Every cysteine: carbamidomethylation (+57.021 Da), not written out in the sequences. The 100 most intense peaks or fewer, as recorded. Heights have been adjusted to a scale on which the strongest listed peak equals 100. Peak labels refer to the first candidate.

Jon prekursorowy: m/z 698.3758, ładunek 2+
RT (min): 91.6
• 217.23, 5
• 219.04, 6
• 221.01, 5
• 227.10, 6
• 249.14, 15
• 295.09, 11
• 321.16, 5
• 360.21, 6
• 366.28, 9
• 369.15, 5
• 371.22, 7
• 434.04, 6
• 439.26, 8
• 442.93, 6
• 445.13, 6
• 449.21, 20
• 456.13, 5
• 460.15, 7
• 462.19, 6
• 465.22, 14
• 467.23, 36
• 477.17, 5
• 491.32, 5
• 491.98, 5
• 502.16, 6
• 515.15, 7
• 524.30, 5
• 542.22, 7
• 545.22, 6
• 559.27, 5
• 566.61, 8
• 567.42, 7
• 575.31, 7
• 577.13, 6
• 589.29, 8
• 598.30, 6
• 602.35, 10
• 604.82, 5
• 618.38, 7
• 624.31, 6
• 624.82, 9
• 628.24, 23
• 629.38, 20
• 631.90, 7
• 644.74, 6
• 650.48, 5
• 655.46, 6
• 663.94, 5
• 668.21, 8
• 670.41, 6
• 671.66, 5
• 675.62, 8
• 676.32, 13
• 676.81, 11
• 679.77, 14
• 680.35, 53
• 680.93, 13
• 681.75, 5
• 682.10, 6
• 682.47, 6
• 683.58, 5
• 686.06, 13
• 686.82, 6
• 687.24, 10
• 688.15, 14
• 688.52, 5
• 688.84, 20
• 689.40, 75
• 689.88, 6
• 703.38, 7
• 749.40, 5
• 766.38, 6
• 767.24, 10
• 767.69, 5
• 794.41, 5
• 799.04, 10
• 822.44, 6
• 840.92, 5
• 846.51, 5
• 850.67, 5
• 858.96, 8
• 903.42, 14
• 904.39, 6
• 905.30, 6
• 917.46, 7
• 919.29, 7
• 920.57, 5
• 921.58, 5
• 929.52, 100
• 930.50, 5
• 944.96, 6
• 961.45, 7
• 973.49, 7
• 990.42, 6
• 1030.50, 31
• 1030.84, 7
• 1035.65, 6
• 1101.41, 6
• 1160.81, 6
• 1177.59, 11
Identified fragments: 219.04 = b2, 366.28 = b3 or y7++, 439.26 = a4, 449.21 = b4-H2O, 465.22 = y9++, 467.23 = b4, 589.29 = y11++, 602.35 = y6, 624.82 = y12++, 689.40 = p-H2O++, 766.38 = a7, 794.41 = b7, 929.52 = y9, 930.50 = y9 isotope, 1030.50 = y10, 1177.59 = y11
Best candidate: FAFTPTEGTLLAK
Reliability: confident
Monoisotopic mass: 1394.7446 Da
Precursor mass error: -5.4 ppm
Matched intensity: 35%
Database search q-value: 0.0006
Protein match: EF-hand domain-containing protein (AB1Y20_012509, A0AB34II28)
Protein positions: 481-493
Protein's organism: Prymnesium parvum
Residues whose order the peaks leave open: P5-E7, G8-K13

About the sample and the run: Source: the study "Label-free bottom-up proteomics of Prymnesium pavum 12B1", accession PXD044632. The biological material was derived from Prymnesium parvum. Conditions of this sample: strain: 12B1; material: lyophilized cell pellet; extract: tryptic peptides (urea/SDS lysate). The digest was prepared with trypsin. Instrument: Orbitrap Fusion; fragmentation: CID. Fragment m/z values are accurate only to about 0.5.